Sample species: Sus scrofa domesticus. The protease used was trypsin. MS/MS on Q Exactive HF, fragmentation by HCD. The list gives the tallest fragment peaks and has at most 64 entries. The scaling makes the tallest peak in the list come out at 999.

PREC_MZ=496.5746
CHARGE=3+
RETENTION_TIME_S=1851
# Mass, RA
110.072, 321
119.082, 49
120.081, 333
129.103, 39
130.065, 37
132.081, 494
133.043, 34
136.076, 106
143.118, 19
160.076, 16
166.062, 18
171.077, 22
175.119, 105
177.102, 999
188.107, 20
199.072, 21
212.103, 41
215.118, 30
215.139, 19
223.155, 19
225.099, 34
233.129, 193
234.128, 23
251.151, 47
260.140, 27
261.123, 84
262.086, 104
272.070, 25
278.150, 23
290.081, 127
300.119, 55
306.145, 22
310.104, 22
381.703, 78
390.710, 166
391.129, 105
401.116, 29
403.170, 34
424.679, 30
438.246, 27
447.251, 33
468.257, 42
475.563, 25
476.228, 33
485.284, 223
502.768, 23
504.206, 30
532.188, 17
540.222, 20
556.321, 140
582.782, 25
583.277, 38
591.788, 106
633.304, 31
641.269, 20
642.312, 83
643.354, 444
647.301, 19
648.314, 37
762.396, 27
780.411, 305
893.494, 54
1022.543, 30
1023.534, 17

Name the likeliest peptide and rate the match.
[Carbamidomethyl]-FTC[Carbamidomethyl]EIHSAPNVR
Confidence: good

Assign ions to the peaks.
a1	177.10
y6	643.35
immonium F	120.08
immonium H	110.07
y7	780.41
y4	485.28
y7++	390.71
y5	556.32
C[Carbamidomethyl]E internal	290.08
y10++	591.79
y1	175.12
TC[Carbamidomethyl]E internal	391.13
TC[Carbamidomethyl] internal	262.09
y11++	642.31
y7-H2O++	381.70
y8	893.49
IH internal	251.15
y4-NH3	468.26
PN internal	212.10
y10-NH3++	583.28
HS internal	225.10
immonium C(cam)	133.04
y8++	447.25
y11-H2O++	633.30
y9	1022.54
y8-H2O++	438.25
y7-H2O	762.40
y10-H2O++	582.78
C[Carbamidomethyl]E-H2O internal	272.07
y9-H2O++	502.77
a2	278.15
b2	306.15
C[Carbamidomethyl]EIH internal	540.22
IH-CO internal	223.16

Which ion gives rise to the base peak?
The annotation at m/z 177.102 is a1, which stands for the first residue (F), charge 1+, minus CO.

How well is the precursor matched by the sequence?
Since the calculated m/z is 496.5735, the error works out to +2.2 ppm.

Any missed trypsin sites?
Zero missed sites.